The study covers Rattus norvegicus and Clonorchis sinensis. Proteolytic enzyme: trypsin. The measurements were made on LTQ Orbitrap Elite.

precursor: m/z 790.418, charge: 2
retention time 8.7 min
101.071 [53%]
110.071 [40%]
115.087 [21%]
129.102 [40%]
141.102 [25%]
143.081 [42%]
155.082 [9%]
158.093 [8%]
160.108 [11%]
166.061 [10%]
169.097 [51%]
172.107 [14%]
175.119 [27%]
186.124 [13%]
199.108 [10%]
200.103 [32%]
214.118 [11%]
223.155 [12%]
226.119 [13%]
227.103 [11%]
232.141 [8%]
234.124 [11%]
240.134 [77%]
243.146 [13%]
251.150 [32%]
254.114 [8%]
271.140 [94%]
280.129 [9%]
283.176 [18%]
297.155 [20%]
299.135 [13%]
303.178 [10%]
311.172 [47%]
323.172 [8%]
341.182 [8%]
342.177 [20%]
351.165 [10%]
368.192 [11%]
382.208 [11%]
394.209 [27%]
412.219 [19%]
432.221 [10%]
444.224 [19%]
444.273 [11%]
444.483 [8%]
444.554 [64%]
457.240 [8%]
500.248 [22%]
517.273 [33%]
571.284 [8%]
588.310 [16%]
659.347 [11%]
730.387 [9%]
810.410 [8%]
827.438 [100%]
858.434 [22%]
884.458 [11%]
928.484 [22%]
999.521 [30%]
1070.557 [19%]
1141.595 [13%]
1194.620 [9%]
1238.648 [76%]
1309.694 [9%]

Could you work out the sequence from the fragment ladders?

Precursor record: m/z 790.418 | charge 2+ | neutral mass 1578.821 Da.

We read the y series from the C-terminus, starting from water plus a proton (19.018):
y1 175.119: +156.101 = R
y2 232.141: +57.022 = G
y? 517.273: +285.132 = a gap consistent with E + R, or V + W
y? 588.310: +71.037 = A
y? 659.347: +71.037 = A
y? 730.387: +71.040 = A
y? 827.438: +97.051 = P
y? 928.484: +101.046 = T
y? 999.521: +71.037 = A
y? 1070.557: +71.036 = A
y? 1141.595: +71.038 = A
y? 1238.648: +97.053 = P
y? 1309.694: +71.046 = A
What is left from the last y ion to MH+: 270.13 = a gap consistent with N + R

The b series is read from the N-terminus and starts from a proton (1.007):
b2 143.081: +142.074 = a gap consistent with A + A
b3 271.140: +128.059 = Q
b4 342.177: +71.037 = A

These steps get as far as [gap 142.074]QAPAAATPAAA[gap 285.132]GR, leaving the gaps open.

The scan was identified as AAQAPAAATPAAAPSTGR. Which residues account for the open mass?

142.074 = AA (calculated 142.074)
285.132 = PST (calculated 285.132)
The peptide's calculated mass is 1578.811 Da.

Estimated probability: 99%
Fragment matches: 175.119 [y1]; 232.141 [y2]; 517.273 [y5]; 588.310 [y6]; 659.347 [y7]; 730.387 [y8]; 827.438 [y9]; 928.484 [y10]; 999.521 [y11]; 1070.557 [y12]; 1141.595 [y13]; 1238.648 [y14]; 1309.694 [y15]; 143.081 [b2]; 271.140 [b3]; 342.177 [b4]; 158.093 [y1-NH3]; 500.248 [y5-NH3]; 571.284 [y6-NH3]; 810.410 [y9-NH3]; 254.114 [b3-NH3]; 115.087 [a2]; 243.146 [a3]; 141.102 [int AP-CO]; 169.097 [int AP]; 172.107 [int AQ-CO]; 199.108 [int TP]; 200.103 [int AQ]; 214.118 [int AAA]; 240.134 [int APA]; 297.155 [int QAP]; 311.172 [int APAA]; 341.182 [int AATP]; 368.192 [int AQAP]; 412.219 [int PAAAT]; 101.071 [immonium Q]